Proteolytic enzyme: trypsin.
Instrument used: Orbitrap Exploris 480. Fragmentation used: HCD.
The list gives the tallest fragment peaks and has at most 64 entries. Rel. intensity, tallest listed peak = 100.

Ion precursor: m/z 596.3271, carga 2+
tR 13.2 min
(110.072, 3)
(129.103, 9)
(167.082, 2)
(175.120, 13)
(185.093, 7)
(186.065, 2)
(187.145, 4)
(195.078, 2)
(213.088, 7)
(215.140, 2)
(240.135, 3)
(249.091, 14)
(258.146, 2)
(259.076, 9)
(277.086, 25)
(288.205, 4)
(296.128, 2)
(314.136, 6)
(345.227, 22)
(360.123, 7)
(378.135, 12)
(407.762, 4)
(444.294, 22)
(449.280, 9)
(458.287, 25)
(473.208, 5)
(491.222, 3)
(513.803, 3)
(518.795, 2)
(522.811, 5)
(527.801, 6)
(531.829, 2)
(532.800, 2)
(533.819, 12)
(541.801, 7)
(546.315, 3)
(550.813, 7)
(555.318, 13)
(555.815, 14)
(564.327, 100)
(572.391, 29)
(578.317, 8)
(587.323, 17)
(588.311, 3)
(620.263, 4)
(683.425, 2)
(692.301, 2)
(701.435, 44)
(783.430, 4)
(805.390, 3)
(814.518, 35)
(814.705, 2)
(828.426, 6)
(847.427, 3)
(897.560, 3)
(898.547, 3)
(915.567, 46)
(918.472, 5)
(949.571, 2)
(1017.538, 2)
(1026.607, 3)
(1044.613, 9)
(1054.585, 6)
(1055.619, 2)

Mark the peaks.
175.120 y(1)+, 288.205 y(2)+, 345.227 y(3)+, 444.294 y(4)+, 572.391 y(5)+, 701.435 y(6)+, 814.518 y(7)+, 407.762 y(7)++, 915.567 y(8)+, 458.287 y(8)++, 1044.613 y(9)+, 522.811 y(9)++, 277.086 b(2)+, 378.135 b(3)+, 491.222 b(4)+, 620.263 b(5)+, 847.427 b(7)+, 1017.538 b(9)+, 683.425 y(6)-H2O+, 897.560 y(8)-H2O+, 898.547 y(8)-NH3+, 449.280 y(8)-H2O++, 1026.607 y(9)-H2O+, 513.803 y(9)-H2O++, 213.088 b(2)-CH4SO+, 259.076 b(2)-H2O+, 314.136 b(3)-CH4SO+, 360.123 b(3)-H2O+, 473.208 b(4)-H2O+, 783.430 b(7)-CH4SO+, 249.091 a(2)+, 564.327 precursor-CH4SO++, 587.323 precursor-H2O++, 187.145 internal TL-CO, 215.140 internal TL, 240.135 internal EK-H2O, 258.146 internal EK

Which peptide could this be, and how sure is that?
- M(+15.99)ETLEKVGLR, probability 0.99

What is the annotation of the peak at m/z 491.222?
You are looking at b(4)+ at m/z 491.222, which corresponds to the first 4 residues (METL), charge 1+.

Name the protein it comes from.
Ornithine carbamoyltransferase (DEACI_0504, A0A8S0WEM8), residues 3 to 12.